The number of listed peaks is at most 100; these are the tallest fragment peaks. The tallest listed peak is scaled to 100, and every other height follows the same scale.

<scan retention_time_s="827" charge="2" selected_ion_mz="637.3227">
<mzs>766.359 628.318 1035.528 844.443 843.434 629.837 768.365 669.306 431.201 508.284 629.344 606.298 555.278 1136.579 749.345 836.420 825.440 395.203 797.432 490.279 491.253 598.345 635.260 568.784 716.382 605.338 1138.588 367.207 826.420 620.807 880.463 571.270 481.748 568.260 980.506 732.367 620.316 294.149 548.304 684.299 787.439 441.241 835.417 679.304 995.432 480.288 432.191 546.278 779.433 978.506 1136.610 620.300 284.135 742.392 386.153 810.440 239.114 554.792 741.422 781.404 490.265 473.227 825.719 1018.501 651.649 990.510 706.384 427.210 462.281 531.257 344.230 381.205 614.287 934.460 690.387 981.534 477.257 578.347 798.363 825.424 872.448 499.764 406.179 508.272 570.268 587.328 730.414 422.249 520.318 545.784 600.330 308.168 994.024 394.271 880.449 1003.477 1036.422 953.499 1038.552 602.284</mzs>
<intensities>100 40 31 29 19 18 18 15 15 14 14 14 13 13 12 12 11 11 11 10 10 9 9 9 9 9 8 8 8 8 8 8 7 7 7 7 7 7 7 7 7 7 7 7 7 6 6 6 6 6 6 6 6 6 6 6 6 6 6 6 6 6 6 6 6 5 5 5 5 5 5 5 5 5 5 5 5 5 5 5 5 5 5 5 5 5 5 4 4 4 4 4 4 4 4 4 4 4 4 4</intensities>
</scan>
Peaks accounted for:
- 239.114: b2
- 294.149: y2
- 367.207: a4
- 395.203: b4
- 431.201: y3
- 473.227: int(PTHH)
- 480.288: a5
- 481.748: b9-18^2+
- 490.279: b5-18
- 508.284: b5
- 545.784: b10-18^2+
- 546.278: b10-17^2+
- 554.792: b10^2+
- 568.260: y4
- 568.784: y10^2+
- 587.328: b6-18
- 605.338: b6
- 628.318: parent-18^2+
- 669.306: y5
- 706.384: b7
- 749.345: y6-17
- 766.359: y6
- 825.440: b8-18
- 843.434: b8
- 978.506: y8
- 980.506: b9
- 1018.501: y9-17
- 1035.528: y9
- 1136.579: y10
Peptide: HTGVIPTHHQF [99%]
Organism: Homo sapiens | Measured neutral mass: 1272.631 Da

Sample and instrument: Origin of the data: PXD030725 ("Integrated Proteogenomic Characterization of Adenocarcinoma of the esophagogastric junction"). Species sampled: Homo sapiens. Sample conditions: material: esophagogastric junction tissue. The proteins underwent trypsin digestion. Data acquired on autoflex.